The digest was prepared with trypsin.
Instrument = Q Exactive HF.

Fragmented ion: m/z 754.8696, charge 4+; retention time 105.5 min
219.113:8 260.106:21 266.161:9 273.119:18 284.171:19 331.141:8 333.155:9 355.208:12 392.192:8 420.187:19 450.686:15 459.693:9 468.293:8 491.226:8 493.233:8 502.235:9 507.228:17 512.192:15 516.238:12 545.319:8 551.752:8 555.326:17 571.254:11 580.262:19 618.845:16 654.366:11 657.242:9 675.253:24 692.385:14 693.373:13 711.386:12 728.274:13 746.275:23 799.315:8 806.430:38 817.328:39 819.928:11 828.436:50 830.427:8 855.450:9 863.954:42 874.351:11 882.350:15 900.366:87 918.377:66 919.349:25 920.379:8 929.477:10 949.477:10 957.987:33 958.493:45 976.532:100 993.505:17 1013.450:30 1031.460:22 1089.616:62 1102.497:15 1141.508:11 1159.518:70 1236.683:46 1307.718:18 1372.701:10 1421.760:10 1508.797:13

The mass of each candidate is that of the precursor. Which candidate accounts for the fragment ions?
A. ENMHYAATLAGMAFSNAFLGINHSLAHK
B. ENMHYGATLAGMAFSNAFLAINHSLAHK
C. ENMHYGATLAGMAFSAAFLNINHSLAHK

A, that is, ENMHYAATLAGMAFSNAFLGINHSLAHK. Counting the matched b and y ions gives 31 for A, 8 for B and 8 for C.

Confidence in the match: confident
Explained peaks:
ion	m/z
y9	976.532
b8-H2O	900.366
b11	1159.518
b8	918.377
y10	1089.616
y15^2+	828.436
y11	1236.683
y18^2+ M+1	958.493
y16^2+	863.954
b7	817.328
y7	806.430
y18^2+	957.987
b9-H2O	1013.450
b5	675.253
b9	1031.460
AGM internal	260.106
AFSN internal	420.187
b11^2+	580.262
y2	284.171
y12	1307.718
SNA internal	273.119
y5	555.326
b9-H2O^2+	507.228
y19^2+	993.505
y11^2+	618.845
b4	512.192
b8-H2O^2+	450.686
b10	1102.497
y6	692.385
y14	1508.797
b6-H2O	728.274
y13^2+	711.386
y3	355.208
b9^2+	516.238
y15-NH3^2+	819.928
b11-H2O^2+	571.254
b11-H2O	1141.508
y12^2+	654.366
y17^2+	929.477
y18-NH3^2+	949.477
y13	1421.760
b5-H2O	657.242
y16-NH3^2+	855.450
y2-H2O	266.161
b8^2+	459.693
NAF internal	333.155
b7-H2O	799.315
AF internal	219.113
AGMA internal	331.141
b10^2+	551.752
y4	468.293